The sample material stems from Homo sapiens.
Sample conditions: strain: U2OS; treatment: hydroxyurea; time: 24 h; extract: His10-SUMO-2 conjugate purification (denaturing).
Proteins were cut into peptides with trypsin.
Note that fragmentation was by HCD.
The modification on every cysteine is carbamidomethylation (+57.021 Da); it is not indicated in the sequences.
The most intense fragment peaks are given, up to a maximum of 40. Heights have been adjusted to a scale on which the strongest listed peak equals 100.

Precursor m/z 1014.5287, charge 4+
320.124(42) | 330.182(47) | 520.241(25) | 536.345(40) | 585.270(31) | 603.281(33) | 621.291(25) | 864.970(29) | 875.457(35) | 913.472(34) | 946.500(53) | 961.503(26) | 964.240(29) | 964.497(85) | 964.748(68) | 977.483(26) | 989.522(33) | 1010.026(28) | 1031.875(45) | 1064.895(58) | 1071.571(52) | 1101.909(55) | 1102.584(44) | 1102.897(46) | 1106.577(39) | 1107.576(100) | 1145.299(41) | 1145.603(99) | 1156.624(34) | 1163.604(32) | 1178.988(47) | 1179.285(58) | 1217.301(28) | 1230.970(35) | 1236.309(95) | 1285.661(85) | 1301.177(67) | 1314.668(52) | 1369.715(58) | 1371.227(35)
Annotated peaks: 536.345 y4, 875.457 y7 +SHD, 946.500 y8 +A, 1156.624 y10 +PL, 1163.604 y22++, 1301.177 y25++ +GAF, 1369.715 y26++ +H, 913.472 y26+++, 1031.875 y29+++ +QNI, 1064.895 y30+++ +V, 1107.576 y31+++ +Q, 1217.301 y34+++ +DTL, 1236.309 y35+++ +G, 520.241 b5, 621.291 b6 +T, 961.503 b9 +LQV, 1106.577 b22++, 330.182 b3-H2O, 603.281 b6-H2O, 1010.026 precursor-NH3++++, 320.124 FGD internal
What it could be: {"LSFGDTLQVQNIHGAFNALGGADRLTSNPLASHDYILK picked at isotope +1": 0.90}
PTMs: none; Formula: C180H281N51O56; Monoisotopic mass: 4053.0708 Da; Measured neutral mass: 4054.086 Da (M+1 peak)